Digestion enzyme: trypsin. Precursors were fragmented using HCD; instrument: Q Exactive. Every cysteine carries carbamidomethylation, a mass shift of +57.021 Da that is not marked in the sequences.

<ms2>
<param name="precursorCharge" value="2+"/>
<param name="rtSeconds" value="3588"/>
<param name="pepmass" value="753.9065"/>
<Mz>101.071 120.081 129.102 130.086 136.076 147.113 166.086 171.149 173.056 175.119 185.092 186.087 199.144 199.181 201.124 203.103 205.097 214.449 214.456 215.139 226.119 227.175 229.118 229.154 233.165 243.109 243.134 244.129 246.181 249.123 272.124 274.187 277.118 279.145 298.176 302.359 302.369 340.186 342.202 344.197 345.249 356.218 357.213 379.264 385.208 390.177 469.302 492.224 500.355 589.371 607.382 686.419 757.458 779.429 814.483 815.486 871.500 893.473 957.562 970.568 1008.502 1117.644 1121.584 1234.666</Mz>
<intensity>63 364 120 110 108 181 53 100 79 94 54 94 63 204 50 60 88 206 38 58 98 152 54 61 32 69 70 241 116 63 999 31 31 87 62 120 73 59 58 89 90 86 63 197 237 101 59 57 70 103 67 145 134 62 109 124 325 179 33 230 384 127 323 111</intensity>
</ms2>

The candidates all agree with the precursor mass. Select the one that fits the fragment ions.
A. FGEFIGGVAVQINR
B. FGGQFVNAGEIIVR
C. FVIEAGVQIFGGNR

B fits best.

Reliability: high, 99%
Fragment annotation: 120.081 = immonium F, 871.500 = y8, 970.568 = y9, 686.419 = y6, 757.458 = y7, 1117.644 = y10, 390.177 = b4, 175.119 = y1, 205.097 = b2, 500.355 = y4, 243.109 = GGQ internal, 101.071 = immonium Q, 274.187 = y2
Probably mixed in: IIELIEAGDFDLLPQPVFVK/3 at m/z 752.76, with 147.113 = y1, 227.175 = b2, 246.181 = y2, 356.218 = b3, 469.302 = b4, 589.371 = y5, 814.483 = y7